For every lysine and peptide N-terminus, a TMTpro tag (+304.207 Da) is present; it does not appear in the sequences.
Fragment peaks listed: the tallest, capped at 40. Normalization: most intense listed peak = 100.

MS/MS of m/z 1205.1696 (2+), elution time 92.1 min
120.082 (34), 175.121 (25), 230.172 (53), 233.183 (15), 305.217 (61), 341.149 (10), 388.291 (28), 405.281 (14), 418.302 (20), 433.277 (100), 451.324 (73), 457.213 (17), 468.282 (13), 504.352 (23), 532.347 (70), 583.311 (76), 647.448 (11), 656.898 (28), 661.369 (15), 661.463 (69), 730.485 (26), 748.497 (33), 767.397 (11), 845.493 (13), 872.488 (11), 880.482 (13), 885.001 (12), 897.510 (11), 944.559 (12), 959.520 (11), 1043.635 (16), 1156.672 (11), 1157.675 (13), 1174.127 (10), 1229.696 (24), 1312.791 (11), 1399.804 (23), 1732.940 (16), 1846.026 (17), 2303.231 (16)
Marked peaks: y1+ +K (451.32); y3+ +PL (661.46); y4+ +S (748.50); y7+ +NFF (1156.67); b1+ +Q (433.28); b2+ +V (532.35); b5+ +PNE (872.49); b6+ +S (959.52); y4-H2O+ (730.49); a1+ (405.28); a2+ (504.35); PNE internal (341.15); F immonium (120.08); whole tag (305.22); y7+ isotope (1157.68)
Ranked matches:
1. QVPNESFFNFFSPLK (prob. 99%)
Theoretical neutral mass: 2408.3026 Da | Error: +9.2 ppm | Matched intensity: 52% | Bond coverage: 8 of 14 | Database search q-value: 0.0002 | Precursor neutral mass: 2408.325 Da | Residues whose order the peaks leave open: P3-E5, N9-F11, P13-L14

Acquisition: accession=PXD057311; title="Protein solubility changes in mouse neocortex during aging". The sample analysed here came from Mus musculus. Proteolysis: trypsin. Fragmentation by HCD; spectra measured on Orbitrap Exploris 480.